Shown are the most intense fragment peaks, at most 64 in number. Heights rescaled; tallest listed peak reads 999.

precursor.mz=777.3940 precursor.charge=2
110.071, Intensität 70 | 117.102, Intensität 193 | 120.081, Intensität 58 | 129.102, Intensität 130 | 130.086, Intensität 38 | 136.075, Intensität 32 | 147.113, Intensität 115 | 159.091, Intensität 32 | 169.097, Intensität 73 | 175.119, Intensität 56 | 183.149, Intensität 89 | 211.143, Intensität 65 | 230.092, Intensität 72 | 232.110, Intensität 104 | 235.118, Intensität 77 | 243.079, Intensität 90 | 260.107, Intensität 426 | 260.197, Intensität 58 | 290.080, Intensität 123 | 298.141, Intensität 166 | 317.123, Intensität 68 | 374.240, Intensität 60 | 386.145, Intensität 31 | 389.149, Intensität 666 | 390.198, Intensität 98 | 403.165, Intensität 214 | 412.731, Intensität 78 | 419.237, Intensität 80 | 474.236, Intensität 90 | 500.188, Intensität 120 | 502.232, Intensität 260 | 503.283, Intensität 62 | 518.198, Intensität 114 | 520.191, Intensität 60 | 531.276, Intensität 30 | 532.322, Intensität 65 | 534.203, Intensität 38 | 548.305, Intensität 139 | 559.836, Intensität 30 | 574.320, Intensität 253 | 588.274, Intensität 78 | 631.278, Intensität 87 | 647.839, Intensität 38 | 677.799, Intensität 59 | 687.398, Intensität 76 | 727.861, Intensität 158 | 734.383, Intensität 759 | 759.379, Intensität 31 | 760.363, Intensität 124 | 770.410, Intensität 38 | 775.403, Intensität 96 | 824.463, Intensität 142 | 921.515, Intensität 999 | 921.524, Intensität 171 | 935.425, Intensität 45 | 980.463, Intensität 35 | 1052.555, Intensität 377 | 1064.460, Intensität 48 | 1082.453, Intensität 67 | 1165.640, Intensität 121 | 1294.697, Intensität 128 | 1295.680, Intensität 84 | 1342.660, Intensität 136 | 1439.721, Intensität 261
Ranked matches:
1) VC[+57.0215]EIMPHIAINEK - confident, 99%
Molecular formula: C67H112N18O20S2
Mass error: -0.5 ppm
Matched intensity: 56%
Bond coverage: 11 of 12
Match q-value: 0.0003
From protein: Importin N-terminal domain-containing protein (NEMVEDRAFT_v1g182805, A7RWP4)
Position in protein: 434-446
Order not shown by the fragments: N11-E12
Fragment ions: 147.113 [y1]; 390.198 [y3]; 503.283 [y4]; 574.320 [y5]; 687.398 [y6]; 824.463 [y7]; 412.731 [y7 2+]; 921.515 [y8]; 1052.555 [y9]; 1165.640 [y10]; 647.839 [y11 2+]; 727.861 [y12 2+]; 260.107 [b2]; 389.149 [b3]; 502.232 [b4]; 980.463 [b8]; 129.102 [y1-H2O]; 130.086 [y1-NH3]; 232.110 [a2]; 474.236 [a4]; 235.118 [PH internal]; 290.080 [C[+57.0215]E internal]; 403.165 [C[+57.0215]EI internal]; 419.237 [PHIA internal]; 532.322 [PHIAI internal]; 534.203 [C[+57.0215]EIM internal]; 110.071 [H immonium]

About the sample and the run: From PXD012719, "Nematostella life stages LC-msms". Sampled organism(s): Nematostella vectensis. The digestion used trypsin. The instrument was Q Exactive. The peak lists were processed by MaxQuant, which moves fragments of known charge to their 1+ m/z.